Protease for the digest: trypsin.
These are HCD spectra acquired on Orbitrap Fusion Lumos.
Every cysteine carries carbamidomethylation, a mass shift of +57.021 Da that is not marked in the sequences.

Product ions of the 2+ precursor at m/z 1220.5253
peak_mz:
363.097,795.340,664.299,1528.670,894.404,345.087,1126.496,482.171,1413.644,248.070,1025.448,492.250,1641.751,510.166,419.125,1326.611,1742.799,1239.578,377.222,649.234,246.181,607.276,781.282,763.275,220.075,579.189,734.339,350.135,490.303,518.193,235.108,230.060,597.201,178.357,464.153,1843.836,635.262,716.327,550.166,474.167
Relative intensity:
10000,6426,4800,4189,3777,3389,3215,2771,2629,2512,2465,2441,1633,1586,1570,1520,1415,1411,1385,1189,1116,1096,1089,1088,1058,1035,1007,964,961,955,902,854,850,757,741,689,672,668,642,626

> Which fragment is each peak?
mz,ion
363.10,b3
795.34,y7
664.30,y6
1528.67,y14
894.40,y8
345.09,b3-H2O
1126.50,y10
482.17,a4
1413.64,y13
248.07,b2
1025.45,y9
492.25,y4
1641.75,y15
510.17,b4
419.13,internal-MGDD
1326.61,y12
1742.80,y16
1239.58,y11
377.22,y3
246.18,y2
607.28,y5
781.28,b7-H2O
220.08,a2
579.19,b5-H2O
350.14,internal-SDF
235.11,internal-FS
230.06,b2-H2O
597.20,b5
1843.84,y17

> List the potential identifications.
CSDFSTTIDSSLTMVMGDDMVK (confident, 99%)

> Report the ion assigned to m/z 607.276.
m/z 607.276 corresponds to y5, i.e. the last 5 residues (DDMVK), charge 1+.

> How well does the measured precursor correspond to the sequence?
Theoretical m/z 1220.5230; mass error +1.9 ppm.